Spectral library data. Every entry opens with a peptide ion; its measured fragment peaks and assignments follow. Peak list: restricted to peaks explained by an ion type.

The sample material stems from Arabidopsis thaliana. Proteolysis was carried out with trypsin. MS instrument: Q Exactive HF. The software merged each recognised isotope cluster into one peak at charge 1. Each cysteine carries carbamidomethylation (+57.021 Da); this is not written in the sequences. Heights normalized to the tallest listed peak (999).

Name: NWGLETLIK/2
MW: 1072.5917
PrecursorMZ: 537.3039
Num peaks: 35
84.0451 36 E-H2O immonium
84.0813 74 K-NH3 immonium
86.0969 793 L/I immonium
87.0557 73 a1
102.0553 41 E immonium
129.1023 129 y1-H2O
130.0861 108 y1-NH3
143.1180 43 int GL-CO
147.1127 307 y1
159.0915 355 W immonium
171.1126 38 int GL
187.1442 24 int TL-CO
197.1289 63 int TL-H2O
199.1808 87 int LI-CO
215.1389 52 int TL
227.1757 34 int LI
260.1962 126 y2
273.1345 999 a2
283.1182 56 b2-H2O
284.1017 128 b2-NH3
300.1558 34 int GLE
301.1290 209 b2
344.1828 26 int LET
358.1492 69 b3
373.2801 62 y3
401.2030 76 int GLET
474.3292 115 y4
585.3525 39 y5-H2O
603.3715 164 y5
716.4524 110 y6
755.4633 26 y7-H2O
773.4760 935 y7
797.3837 25 b7-NH3
942.5298 151 y8-NH3
959.5516 26 y8
Probability correct: 0.99

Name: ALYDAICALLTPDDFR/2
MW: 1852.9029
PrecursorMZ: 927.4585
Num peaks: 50
136.0756 156 Y immonium
157.1335 117 a2
175.1190 51 y1
185.1285 138 b2
187.0719 12 int DA
232.0744 24 int CA
249.1602 13 int LY-CO
277.1556 14 int LY
279.0977 62 int YD
300.1567 39 int DAI
322.1869 524 y2
345.1586 79 int AIC
348.1915 41 b3
350.1343 158 int YDA
392.1801 71 int LYD
416.1963 50 int AICA
435.2226 27 a4
437.2141 139 y3
445.2075 47 b4-H2O
458.2431 31 int ICAL
463.2188 178 b4
506.2608 134 a5
516.2455 35 b5-H2O
534.2565 330 b5
552.2451 17 y4
619.3450 61 a6
629.3251 25 b6-H2O
632.2639 41 y5-NH3
647.3393 116 b6
649.2935 658 y5
732.3326 12 y6-H2O
733.3153 20 y6-NH3
750.3412 654 y6
779.3785 19 a7
789.3597 15 b7-H2O
807.3693 79 b7
845.4163 29 y7-H2O
850.4167 17 a8
863.4254 508 y7
878.4085 133 b8
958.4951 13 y8-H2O
976.5092 359 y8
991.4898 90 b9
1047.5461 378 y9
1189.5596 66 y10-H2O
1207.5762 999 y10
1320.6622 331 y11
1391.6956 131 y12
1506.7256 160 y13
1669.7885 44 y14
Probability correct: 0.99

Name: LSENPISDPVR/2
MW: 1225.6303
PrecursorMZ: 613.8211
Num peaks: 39
86.0969 296 L/I immonium
102.0553 130 E immonium
173.1283 102 a2
175.1191 84 y1
183.1125 92 b2-H2O
183.1492 51 int PI-CO
189.0864 22 int SE-CO
197.1281 21 int PV
199.0710 34 int SE-H2O
201.1232 143 b2
211.1437 23 int PI
212.1033 21 int NP
216.0972 44 int EN-CO
217.0819 56 int SE
226.0824 55 int EN-H2O
244.0923 91 int EN
274.1878 16 y2
312.1542 134 b3-H2O
325.1877 20 int NPI
330.1649 40 b3
331.1237 80 int SEN
354.2134 10 y3-NH3
371.2397 347 y3
399.1852 44 int SDPV
413.2025 26 int PISD
416.2136 23 a4
426.1972 21 b4-H2O
427.1820 19 b4-NH3
444.2080 75 b4
486.2659 59 y4
524.2337 34 b5-NH3
541.2637 20 b5
548.7701 18 y10-NH3²⁺
573.2991 210 y5
686.3812 98 y6
783.4348 999 y7
897.4788 237 y8
1026.5212 101 y9
1113.5464 95 y10
Probability correct: 0.99

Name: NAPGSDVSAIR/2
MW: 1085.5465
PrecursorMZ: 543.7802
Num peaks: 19
86.0969 70 L/I immonium
88.0396 12 D immonium
127.0864 11 int PG-CO
155.0811 48 int PG
157.1332 28 int AI-CO
158.0922 166 a2
175.1185 34 y1
185.1278 13 int AI
186.0871 81 b2
242.1136 17 int PGS
283.1398 13 b3
357.1396 35 int PGSD
446.2708 47 y4
486.7556 19 y10²⁺
660.3676 27 y6
747.3976 58 y7
804.4199 130 y8
883.4606 70 y9-H2O
901.4723 999 y9
Probability correct: 0.99